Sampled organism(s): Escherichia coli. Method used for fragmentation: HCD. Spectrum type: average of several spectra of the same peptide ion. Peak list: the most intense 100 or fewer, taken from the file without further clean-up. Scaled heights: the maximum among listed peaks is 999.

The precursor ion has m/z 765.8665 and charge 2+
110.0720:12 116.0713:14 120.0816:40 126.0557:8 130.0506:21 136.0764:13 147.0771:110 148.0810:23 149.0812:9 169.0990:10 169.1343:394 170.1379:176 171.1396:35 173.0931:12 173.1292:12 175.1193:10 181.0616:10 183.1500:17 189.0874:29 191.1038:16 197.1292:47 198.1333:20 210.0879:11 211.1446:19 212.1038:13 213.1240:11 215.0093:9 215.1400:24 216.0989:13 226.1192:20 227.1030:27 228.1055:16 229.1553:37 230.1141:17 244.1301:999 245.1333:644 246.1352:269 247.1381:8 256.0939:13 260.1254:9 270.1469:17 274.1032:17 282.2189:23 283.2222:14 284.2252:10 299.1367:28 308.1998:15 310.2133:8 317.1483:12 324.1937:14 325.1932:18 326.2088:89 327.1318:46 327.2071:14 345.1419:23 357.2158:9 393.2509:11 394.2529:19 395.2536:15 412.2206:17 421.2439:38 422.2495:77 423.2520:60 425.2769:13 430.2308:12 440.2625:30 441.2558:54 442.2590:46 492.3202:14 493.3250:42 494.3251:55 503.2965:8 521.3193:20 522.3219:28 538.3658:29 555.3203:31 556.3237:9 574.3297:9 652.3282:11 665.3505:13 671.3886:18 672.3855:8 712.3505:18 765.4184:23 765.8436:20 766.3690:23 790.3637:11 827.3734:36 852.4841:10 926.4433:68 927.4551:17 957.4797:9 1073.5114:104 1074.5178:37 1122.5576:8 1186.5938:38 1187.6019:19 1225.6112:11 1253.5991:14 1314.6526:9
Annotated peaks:
- y2, 191.1038
- y6, 712.3505
- y7, 827.3734
- y8, 926.4433
- y9, 1073.5114
- y10, 1186.5938
- y12, 1314.6526
- b3, 274.1032
- b4, 345.1419
- b10, 1122.5576
- b11, 1253.5991
- y2-H2O, 173.0931
- y3-H2O, 260.1254
- b3-H2O, 256.0939
- b4-H2O, 327.1318
- b9-H2O, 957.4797
- a2, 189.0874
- a4, 317.1483
- a11, 1225.6112
- immonium F, 120.0816
- y8 13C, 927.4551
- y9 13C, 1074.5178
- y10 13C, 1187.6019
What it could be:
- ESGALFVDRFMSTA	99%
Molecular formula: C67H103N17O22S | Bond coverage: 10 of 13 | From protein: Inorganic pyrophosphatase (ppa, P0A7A9) | Protein positions: 36-49 | Order not fixed by the main ion series: E1-S2, R9-F10, T13-A14